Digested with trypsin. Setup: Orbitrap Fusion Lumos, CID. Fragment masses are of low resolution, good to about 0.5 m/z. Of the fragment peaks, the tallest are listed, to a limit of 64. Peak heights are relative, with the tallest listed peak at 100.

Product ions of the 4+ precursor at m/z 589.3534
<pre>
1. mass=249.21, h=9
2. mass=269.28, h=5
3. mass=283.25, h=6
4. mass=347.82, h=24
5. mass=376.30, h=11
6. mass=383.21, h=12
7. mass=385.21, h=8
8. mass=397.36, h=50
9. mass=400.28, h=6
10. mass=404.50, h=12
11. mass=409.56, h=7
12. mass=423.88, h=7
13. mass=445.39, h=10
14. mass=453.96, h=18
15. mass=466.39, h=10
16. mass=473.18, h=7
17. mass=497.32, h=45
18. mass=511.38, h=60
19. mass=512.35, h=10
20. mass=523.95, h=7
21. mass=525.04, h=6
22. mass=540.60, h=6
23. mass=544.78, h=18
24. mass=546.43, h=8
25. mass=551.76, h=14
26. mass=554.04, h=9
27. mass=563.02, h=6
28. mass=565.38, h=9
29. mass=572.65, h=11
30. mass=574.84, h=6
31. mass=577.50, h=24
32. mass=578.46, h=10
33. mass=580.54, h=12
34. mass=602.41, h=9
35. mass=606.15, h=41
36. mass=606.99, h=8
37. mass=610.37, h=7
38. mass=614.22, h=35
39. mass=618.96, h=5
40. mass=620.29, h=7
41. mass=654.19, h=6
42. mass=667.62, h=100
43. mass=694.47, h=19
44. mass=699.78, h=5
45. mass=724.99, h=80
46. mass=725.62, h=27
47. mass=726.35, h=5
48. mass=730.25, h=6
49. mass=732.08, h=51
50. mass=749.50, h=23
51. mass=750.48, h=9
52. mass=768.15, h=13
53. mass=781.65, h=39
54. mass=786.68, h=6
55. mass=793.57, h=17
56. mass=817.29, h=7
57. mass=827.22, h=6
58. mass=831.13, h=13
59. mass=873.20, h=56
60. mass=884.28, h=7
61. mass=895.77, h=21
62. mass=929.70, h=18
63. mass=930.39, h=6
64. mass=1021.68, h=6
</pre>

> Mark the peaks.
- y3, 400.28
- y4, 497.32
- y4^2, 249.21
- y5, 610.37
- y10^2, 618.96
- y11^2, 667.62
- y12^2, 724.99
- y13^2, 781.65
- y14^2, 831.13
- y15^2, 895.77
- b2, 466.39
- b3, 565.38
- b3^2, 283.25
- b4^2, 347.82
- b5, 793.57
- b5^2, 397.36
- b6^2, 453.96
- b7, 1021.68
- b7^2, 511.38
- b11^2, 768.15
- b13^2, 873.20
- b14^2, 929.70
- y3-17, 383.21
- b4 or b10^2, 694.47

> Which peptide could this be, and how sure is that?
(+229.16)-HVVEVLDPIRFPLLPPQR [very strong]